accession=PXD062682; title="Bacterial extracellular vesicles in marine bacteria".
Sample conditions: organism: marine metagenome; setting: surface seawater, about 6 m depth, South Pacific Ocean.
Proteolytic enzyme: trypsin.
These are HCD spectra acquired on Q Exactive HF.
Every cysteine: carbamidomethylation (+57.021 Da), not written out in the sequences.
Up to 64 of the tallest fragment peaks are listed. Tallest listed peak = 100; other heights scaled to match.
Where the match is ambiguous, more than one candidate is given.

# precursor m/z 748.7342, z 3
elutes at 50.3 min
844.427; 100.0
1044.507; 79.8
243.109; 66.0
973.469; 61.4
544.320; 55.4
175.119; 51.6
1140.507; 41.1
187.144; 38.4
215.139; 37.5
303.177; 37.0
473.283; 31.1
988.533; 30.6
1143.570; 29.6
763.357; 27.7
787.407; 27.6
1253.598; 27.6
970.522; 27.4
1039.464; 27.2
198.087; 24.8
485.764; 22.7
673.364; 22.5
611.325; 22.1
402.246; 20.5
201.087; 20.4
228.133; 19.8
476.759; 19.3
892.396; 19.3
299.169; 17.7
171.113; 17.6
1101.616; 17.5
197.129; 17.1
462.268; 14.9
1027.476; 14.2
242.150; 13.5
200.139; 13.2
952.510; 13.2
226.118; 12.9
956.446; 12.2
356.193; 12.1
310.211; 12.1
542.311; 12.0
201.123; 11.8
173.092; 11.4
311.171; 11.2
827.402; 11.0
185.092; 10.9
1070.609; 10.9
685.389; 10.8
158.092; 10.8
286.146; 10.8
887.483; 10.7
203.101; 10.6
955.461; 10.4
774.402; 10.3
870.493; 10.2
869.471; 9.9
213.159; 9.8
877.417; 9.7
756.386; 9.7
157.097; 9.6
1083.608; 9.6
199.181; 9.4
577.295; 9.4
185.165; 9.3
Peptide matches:
1) ITINKDTTTIVAEGNEAAVGAR, 0.99
Calculated mass: 2243.1757 Da
Share of listed intensity explained: 70%
Bond coverage: 15 of 21
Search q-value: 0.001
Residues whose order the peaks leave open: I1-T2, I3-D6, G20-A21
Ion assignments:
- 175.119: y1
- 303.177: y3
- 402.246: y4
- 473.283: y5
- 544.320: y6
- 673.364: y7
- 787.407: y8
- 844.427: y9
- 973.469: y10
- 1044.507: y11
- 1143.570: y12
- 215.139: b2
- 685.389: b6
- 887.483: b8
- 988.533: b9
- 1101.616: b10
- 158.092: y1-NH3
- 827.402: y9-NH3
- 955.461: y10-H2O
- 956.446: y10-NH3
- 1027.476: y11-NH3
- 197.129: b2-H2O
- 310.211: b3-H2O
- 869.471: b8-H2O
- 970.522: b9-H2O
- 485.764: b9-H2O^2
- 1083.608: b10-H2O
- 542.311: b10-H2O^2
- 187.144: a2
- 157.097: int(VG)
- 171.113: int(VA)
- 173.092: int(AE-CO)
- 185.092: int(TT-H2O)
- 185.165: int(IV-CO)
- 200.139: int(IN-CO)
- 201.087: int(AE)
- 203.101: int(TT)
- 213.159: int(IV)
- 228.133: int(IN)
- 242.150: int(AAV)
- 299.169: int(AAVG)